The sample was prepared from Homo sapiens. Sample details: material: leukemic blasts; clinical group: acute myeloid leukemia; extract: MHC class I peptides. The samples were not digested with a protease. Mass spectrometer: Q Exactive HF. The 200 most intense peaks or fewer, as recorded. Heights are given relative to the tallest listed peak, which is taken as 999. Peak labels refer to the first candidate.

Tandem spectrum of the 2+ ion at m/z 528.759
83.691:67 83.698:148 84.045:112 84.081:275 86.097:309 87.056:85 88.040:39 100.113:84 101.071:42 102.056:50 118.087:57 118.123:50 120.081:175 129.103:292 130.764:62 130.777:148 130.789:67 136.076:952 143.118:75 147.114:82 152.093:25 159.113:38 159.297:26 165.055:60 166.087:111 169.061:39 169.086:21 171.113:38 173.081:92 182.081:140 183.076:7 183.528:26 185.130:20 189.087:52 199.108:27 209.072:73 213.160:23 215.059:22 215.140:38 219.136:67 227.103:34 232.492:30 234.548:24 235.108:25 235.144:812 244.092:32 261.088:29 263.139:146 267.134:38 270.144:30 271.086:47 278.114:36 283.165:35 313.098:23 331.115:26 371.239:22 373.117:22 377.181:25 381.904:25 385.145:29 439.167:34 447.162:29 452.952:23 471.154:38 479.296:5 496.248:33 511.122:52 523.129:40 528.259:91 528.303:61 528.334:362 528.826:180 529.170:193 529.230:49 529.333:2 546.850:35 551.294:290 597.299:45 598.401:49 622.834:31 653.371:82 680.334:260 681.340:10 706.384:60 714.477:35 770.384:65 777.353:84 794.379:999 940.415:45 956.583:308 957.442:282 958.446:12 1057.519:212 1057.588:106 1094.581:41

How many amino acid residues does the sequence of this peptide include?
The peptide is 9 residues long.

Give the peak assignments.
166.087 → y1
267.134 → y2
551.294 → y5
680.334 → y6
794.379 → y7
957.442 → y8
263.139 → b2
377.181 → b3
777.353 → y7-NH3
940.415 → y8-NH3
235.144 → a2
244.092 → int(NE)
278.114 → int(YN)
84.045 → immonium E-H2O
87.056 → immonium N
102.056 → immonium E
120.081 → immonium F
136.076 → immonium Y
681.340 → y6 iso1
958.446 → y8 iso1

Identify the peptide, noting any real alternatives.
VYNEGRATF (secure)

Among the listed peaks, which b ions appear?
b2 and b3.

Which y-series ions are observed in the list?
y1, y2, y5, y6, y7 and y8.

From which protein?
Zinc finger protein 287 (ZNF287, Q9HBT7), residues 341 to 349.